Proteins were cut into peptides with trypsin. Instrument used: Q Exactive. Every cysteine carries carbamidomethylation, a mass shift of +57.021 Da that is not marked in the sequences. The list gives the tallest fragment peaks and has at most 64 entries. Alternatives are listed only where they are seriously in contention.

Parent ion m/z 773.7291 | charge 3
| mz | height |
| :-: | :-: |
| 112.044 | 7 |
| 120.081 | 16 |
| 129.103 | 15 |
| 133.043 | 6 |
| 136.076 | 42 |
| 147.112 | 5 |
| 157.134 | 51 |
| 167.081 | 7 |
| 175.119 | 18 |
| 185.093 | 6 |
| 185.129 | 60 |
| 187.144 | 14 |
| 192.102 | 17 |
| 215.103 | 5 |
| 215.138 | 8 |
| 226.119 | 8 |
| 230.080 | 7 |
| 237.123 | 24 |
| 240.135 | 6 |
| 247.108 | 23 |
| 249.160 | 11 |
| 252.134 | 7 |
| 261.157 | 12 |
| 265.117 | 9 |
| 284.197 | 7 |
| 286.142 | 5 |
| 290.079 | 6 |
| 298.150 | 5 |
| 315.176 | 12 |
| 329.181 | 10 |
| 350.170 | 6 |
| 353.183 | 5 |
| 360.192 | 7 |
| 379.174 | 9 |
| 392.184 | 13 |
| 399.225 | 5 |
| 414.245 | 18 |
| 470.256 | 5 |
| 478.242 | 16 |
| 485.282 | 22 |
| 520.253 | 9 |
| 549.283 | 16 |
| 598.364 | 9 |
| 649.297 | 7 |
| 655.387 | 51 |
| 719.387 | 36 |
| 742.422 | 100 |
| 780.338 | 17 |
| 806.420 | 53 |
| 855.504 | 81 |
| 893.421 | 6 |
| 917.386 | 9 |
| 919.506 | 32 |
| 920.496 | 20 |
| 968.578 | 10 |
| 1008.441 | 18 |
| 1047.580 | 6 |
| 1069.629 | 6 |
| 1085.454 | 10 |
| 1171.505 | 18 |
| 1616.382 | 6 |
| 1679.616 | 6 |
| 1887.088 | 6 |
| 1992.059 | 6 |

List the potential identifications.
AIVDACETGPATTIISGLAVGM(ox)R
Probability: 0.99

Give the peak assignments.
175.119 → y1
379.174 → y3
478.242 → y4
549.283 → y5
719.387 → y7
360.192 → y7++
806.420 → y8
919.506 → y9
185.129 → b2
284.197 → b3
399.225 → b4
470.256 → b5
315.176 → y3-CH4SO
414.245 → y4-CH4SO
485.282 → y5-CH4SO
598.364 → y6-CH4SO
655.387 → y7-CH4SO
742.422 → y8-CH4SO
855.504 → y9-CH4SO
157.134 → a2
226.119 → int(GPA)
286.142 → int(VDA)
329.181 → int(SGLA)
133.043 → immonium C(cam)